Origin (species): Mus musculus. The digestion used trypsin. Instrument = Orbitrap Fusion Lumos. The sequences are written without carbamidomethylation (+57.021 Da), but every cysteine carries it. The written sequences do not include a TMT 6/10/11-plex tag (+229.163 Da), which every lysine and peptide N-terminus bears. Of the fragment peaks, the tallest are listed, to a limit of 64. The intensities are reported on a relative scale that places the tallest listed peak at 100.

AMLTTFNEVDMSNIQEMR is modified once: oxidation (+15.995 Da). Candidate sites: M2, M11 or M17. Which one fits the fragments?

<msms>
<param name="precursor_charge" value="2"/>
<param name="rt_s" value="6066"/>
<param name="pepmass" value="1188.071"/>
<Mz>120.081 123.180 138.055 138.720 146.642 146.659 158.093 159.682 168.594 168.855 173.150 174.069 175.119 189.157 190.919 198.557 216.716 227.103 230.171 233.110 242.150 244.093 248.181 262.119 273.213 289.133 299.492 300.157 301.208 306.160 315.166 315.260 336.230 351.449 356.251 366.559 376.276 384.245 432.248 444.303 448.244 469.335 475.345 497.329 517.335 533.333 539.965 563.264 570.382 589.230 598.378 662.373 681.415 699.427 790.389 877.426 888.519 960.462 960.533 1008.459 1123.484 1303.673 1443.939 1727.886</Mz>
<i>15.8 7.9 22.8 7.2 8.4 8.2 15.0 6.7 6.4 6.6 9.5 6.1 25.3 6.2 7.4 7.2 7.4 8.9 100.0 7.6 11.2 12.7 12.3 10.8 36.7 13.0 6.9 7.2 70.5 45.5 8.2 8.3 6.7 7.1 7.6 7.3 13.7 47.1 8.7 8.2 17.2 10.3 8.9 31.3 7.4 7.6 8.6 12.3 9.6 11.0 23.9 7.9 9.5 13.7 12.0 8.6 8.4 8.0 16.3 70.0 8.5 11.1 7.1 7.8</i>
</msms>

With the modification on M2 there is a fit to b2 at 448.244, y8 at 1008.459 and y9 at 1123.484; with it on M11 there is not. The observation of y2 at 306.160, b2 at 448.244 and y8 at 1008.459 is consistent with M2 and inconsistent with M17. The modification is placed on M2, which gives AM(ox)LTTFNEVDMSNIQEMR.

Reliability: high, 99%
Matched peaks: intact tag (230.17); b1 (301.21); y8 (1008.46); b2-CH4SO (384.25); y2 (306.16); a1 (273.21); b3-CH4SO (497.33); y1 (175.12); b4-CH4SO (598.38); b2 (448.24); b7-CH4SO (960.53); F immonium (120.08); y1-NH3 (158.09); b5-CH4SO (699.43); y2-NH3 (289.13); y4 (563.26); y6 (790.39); b10-CH4SO (1303.67); y7 (877.43); y9 (1123.48); internal-SNI (315.17); b4 (662.37); a3 (533.33)